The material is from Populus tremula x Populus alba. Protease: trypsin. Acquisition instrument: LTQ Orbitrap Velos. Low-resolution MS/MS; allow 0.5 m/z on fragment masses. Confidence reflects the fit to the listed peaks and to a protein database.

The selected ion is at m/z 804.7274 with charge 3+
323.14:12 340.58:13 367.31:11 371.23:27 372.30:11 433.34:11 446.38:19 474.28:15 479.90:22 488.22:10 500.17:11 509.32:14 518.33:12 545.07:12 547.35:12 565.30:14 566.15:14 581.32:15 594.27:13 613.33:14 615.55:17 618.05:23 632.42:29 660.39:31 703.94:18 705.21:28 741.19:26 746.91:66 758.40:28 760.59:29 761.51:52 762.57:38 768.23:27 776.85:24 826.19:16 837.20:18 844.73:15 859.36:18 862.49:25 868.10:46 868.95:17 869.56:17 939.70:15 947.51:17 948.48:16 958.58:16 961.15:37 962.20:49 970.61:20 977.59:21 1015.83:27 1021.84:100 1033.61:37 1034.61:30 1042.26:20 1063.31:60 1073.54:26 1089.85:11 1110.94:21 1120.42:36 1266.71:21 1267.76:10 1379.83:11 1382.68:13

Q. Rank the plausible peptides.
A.
1. GVLGFWSSLM(+15.99)TALGNTENM(+15.99)PVR (0.99)

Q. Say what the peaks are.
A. 371.23 (y_3) | 518.33 (y_4) | 632.42 (y_5) | 761.51 (y_6) | 862.49 (y_7) | 1033.61 (y_9) | 474.28 (b_5) | 947.51 (b_9) | 1266.71 (b_12) | 1379.83 (b_13) | 1021.84 (b_19++) | 958.58 (y_8-H2O) | 868.10 (y_16-H2O++) | 961.15 (y_17-H2O++) | 1063.31 (y_19-H2O++) | 446.38 (a_5) | 1034.61 (y_9 iso1) | 1267.76 (b_12 iso1)

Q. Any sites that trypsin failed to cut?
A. None were missed.

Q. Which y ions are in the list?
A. y3, y4, y5, y6, y7 and y9.